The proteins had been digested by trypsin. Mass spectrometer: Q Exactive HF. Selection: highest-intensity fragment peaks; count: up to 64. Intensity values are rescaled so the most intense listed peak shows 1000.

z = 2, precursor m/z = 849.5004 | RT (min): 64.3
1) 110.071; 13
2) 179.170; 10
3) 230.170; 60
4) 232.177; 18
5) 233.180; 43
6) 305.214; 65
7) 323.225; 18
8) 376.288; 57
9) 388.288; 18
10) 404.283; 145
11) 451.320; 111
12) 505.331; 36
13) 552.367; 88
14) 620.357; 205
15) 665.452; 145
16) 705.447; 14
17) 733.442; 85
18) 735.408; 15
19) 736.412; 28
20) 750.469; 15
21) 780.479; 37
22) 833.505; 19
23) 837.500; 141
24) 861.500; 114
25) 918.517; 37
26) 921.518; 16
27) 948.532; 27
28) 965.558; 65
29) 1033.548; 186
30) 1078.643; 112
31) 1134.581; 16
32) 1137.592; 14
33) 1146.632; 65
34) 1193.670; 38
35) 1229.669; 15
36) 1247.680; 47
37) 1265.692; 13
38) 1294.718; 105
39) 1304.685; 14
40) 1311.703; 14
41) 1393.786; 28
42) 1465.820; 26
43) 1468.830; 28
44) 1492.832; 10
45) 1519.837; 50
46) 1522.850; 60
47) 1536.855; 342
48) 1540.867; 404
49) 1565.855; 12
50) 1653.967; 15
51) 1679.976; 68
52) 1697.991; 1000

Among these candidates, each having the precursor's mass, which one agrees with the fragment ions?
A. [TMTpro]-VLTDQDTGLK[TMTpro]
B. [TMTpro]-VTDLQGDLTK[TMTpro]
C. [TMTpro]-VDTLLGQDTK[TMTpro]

Answer B: [TMTpro]-VTDLQGDLTK[TMTpro]. b and y ions that find a matching peak: 9 for A, 18 for B and 10 for C.

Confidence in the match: 0.99
Fragment assignments:
intact tag	305.214
a1	376.288
b1	404.283
y1	451.320
b2	505.331
y2	552.367
b3	620.357
y3	665.452
a4	705.447
b4	733.442
y4	780.479
a5	833.505
y5	837.500
b5	861.500
b6	918.517
y6-NH3	948.532
y6	965.558
b7	1033.548
y7	1078.643
b8	1146.632
y8	1193.670
b9-H2O	1229.669
b9	1247.680
y9	1294.718
parent	1697.991